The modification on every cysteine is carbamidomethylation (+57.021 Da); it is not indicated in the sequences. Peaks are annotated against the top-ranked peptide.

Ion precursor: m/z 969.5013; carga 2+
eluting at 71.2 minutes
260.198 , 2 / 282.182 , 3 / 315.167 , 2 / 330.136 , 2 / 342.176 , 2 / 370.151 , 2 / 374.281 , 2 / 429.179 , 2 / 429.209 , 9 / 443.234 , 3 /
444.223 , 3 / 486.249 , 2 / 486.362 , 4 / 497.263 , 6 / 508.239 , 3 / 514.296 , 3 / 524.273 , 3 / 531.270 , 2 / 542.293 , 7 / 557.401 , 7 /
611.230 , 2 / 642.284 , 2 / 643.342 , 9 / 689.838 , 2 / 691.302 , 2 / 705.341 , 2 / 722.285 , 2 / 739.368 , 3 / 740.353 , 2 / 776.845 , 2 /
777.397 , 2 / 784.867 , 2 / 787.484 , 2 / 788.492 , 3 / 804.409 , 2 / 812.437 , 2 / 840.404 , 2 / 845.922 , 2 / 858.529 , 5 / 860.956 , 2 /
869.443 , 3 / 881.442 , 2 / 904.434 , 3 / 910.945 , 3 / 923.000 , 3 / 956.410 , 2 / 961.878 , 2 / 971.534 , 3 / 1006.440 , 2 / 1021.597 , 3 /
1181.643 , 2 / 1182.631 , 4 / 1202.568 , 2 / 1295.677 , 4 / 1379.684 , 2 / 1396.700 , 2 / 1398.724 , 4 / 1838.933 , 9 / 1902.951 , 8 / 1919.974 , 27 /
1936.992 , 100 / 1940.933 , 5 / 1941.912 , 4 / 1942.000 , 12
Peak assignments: 260.20 = y2; 486.36 = y4; 557.40 = y5; 787.48 = y7; 858.53 = y8; 1021.60 = y9; 1181.64 = y10; 1295.68 = y11; 1396.70 = y12; 812.44 = y14^2; 869.44 = y15^2; 1838.93 = y16; 315.17 = b3; 429.21 = b4; 542.29 = b5; 643.34 = b6; 1379.68 = y12-17; 524.27 = b5-18; 739.37 = b7-18; 740.35 = b7-17; 514.30 = a5; 342.18 = NNL internal
ID: VTNNLTNCYAETALILK
Conf.: 99%
Also possible: nothing close
Chemical formula: C84H140N22O28S | Explained intensity: 26% | Protein match: PKD domain containing protein (Fjoh_1123, A5FKW5) | Location: 752-768 | Organism: Flavobacterium johnsoniae | Measured neutral mass: 1936.988 Da

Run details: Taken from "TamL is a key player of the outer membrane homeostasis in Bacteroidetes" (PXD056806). Sample origin: Flavobacterium johnsoniae. Sample details: medium: CYE medium. Digestion enzyme: trypsin. Measured on timsTOF Pro.